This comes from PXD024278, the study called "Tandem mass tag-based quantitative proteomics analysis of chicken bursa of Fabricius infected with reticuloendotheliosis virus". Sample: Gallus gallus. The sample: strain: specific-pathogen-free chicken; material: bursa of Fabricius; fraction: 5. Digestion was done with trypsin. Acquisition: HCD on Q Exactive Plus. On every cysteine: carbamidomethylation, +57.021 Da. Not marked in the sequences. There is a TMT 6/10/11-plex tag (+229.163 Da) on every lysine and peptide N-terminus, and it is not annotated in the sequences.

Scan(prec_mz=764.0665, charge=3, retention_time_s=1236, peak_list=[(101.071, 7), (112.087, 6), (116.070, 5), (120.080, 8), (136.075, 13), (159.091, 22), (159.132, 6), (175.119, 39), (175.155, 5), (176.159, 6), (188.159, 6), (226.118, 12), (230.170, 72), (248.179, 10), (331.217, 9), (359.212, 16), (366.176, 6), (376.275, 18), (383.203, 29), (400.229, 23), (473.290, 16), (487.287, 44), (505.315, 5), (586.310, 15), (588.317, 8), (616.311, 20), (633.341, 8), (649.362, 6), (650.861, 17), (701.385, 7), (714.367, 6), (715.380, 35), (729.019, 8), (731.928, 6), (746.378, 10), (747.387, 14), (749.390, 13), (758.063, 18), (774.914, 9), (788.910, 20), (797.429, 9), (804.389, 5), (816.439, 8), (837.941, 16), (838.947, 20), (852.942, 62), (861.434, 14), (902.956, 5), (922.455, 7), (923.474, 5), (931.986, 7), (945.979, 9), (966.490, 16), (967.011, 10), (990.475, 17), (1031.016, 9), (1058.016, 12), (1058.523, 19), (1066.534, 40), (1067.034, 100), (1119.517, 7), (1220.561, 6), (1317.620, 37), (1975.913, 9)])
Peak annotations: 175.119 -> y1 +R; 400.229 -> y3 +PQ; 586.310 -> y4 +W; 714.367 -> y5 +Q; 861.434 -> y6 +F; 990.475 -> y7 +E; 1119.517 -> y8 +E; 1220.561 -> y9 +T; 1317.620 -> y10 +P; 837.941 -> y11++ +K; 966.490 -> y13++ +QE; 359.212 -> b1 +E; 616.311 -> b3 +QE; 487.287 -> b4++ +K; 650.861 -> b7++ +PTE; 715.380 -> b8++ +E; 788.910 -> b9++ +F; 852.942 -> b10++ +Q; 945.979 -> b11++ +W; 383.203 -> y3-NH3; 331.217 -> a1; 588.317 -> a3; 758.063 -> prec-H2O+++; 226.118 -> internal-PQ; 101.071 -> immonium Q; 112.087 -> immonium R-NH3; 120.080 -> immonium F; 159.091 -> immonium W; 230.170 -> cleaved tag
Best hit: EQEKPTEEFQWPQR
Conf.: confident
Mods: only the fixed ones | Chemical formula: C97[13C]8H158N24[15N]2O31 | Calculated monoisotopic mass: 2289.1795 Da | Backbone bonds with an ion: 11 of 13 | Source protein: HIVEP zinc finger 2 (HIVEP2, A0A8V0XT29) | Taxon: Gallus gallus | Measured neutral mass: 2289.178 Da | Residues whose order the peaks leave open: Q2-E3, P12-Q13